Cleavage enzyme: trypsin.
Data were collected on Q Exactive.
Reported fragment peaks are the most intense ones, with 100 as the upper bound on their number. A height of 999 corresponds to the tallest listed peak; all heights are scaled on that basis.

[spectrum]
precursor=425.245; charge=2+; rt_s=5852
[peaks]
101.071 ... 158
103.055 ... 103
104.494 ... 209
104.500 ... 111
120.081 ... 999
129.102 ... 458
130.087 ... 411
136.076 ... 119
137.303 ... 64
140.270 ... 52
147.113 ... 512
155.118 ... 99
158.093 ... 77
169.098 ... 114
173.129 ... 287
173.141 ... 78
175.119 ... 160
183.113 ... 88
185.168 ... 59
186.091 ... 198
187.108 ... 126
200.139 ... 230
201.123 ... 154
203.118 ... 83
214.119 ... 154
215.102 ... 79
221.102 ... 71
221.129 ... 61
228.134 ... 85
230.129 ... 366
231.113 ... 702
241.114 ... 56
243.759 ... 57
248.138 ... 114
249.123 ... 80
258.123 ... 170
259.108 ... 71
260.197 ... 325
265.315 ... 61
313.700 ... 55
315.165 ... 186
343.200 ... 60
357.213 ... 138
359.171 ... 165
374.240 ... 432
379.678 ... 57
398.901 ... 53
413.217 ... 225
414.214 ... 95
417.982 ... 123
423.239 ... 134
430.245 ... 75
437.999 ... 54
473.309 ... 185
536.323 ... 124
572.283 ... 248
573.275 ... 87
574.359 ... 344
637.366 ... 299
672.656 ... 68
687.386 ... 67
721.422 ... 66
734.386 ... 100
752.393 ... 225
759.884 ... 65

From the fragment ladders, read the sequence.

In neutral form, the 2+ precursor at m/z 425.245 has a mass of 848.475 Da.

y ladder, starting at 19.018 for water plus a proton, read from the C-terminus:
y1 147.113: +128.095 = K
y2 260.197: +113.084 = L/I
y3 374.240: +114.043 = N
y4 473.309: +99.069 = V
y5 574.359: +101.050 = T
y6 721.422: +147.063 = F
Last y -> MH+ (whole peptide): 128.06 = Q

Match: QFTVNLK, calculated mass 848.476 Da. The masses do not tell L from I, so that choice is not read from the ladders.

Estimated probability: 0.99
Peak labels: 101.071 is a1 | 120.081 is immonium F | 129.102 is y1-H2O | 130.087 is y1-NH3 | 147.113 is y1 | 248.138 is a2 | 258.123 is b2-H2O | 259.108 is b2-NH3 | 260.197 is y2 | 315.165 is internal-TVN | 357.213 is y3-NH3 | 359.171 is b3-H2O | 374.240 is y3 | 473.309 is y4 | 572.283 is b5-H2O | 574.359 is y5 | 721.422 is y6